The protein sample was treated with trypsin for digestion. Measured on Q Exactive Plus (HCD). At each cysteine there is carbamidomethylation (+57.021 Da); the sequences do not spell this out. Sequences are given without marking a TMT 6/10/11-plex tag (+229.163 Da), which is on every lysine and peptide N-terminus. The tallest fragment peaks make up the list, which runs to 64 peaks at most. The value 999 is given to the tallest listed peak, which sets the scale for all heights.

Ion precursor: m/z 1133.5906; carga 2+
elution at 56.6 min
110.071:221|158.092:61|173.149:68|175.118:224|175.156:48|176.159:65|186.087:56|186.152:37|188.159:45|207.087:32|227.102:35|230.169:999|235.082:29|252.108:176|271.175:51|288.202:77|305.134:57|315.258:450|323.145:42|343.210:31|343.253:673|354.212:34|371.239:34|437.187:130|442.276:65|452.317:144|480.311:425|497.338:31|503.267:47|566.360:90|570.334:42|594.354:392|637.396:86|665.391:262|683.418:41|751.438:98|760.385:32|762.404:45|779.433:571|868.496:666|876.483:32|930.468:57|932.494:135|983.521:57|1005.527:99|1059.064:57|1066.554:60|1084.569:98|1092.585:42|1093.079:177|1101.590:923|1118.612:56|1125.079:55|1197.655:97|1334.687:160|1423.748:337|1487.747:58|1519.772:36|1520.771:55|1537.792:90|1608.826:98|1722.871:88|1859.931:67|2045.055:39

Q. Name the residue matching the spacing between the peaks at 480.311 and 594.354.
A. Peak-to-peak difference 114.043; matches asparagine (N), residue mass 114.043.

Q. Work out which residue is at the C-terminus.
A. Arginine, written R.

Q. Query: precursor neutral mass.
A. With 1.00728 as the proton mass, (m/z − 1.00728) × 2 = 2265.167 Da.

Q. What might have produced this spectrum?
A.
1) IHNANPELTDGQIQAM[+15.9949]LR, 0.99

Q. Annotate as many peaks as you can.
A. 110.07 Imm-H, 158.09 y1-17, 175.12 y1, 186.09 int(NA), 227.10 int(PE), 230.17 cleaved tag, 252.11 int(HN), 271.18 y2-17, 288.20 y2, 315.26 a1, 323.15 int(HNA), 343.25 b1, 371.24 y3-64, 437.19 int(HNAN), 442.28 y4-64, 452.32 a2, 480.31 b2, 566.36 a3, 570.33 y5-64, 594.35 b3, 637.40 a4, 665.39 b4, 683.42 y6-64, 751.44 a5, 760.39 b12(2+), 762.40 b5-17, 779.43 b5, 868.50 y8-64, 876.48 b6, 932.49 y8, 983.52 y9-64, 1005.53 b7, 1084.57 y10-64, 1101.59 b8-17, 1118.61 b8, 1125.08 prec-17(2+), 1197.66 y11-64, 1334.69 b10, 1423.75 y13-64, 1487.75 y13, 1519.77 b12, 1520.77 b12 iso1, 1537.79 y14-64, 1608.83 y15-64, 1722.87 y16-64, 1859.93 y17-64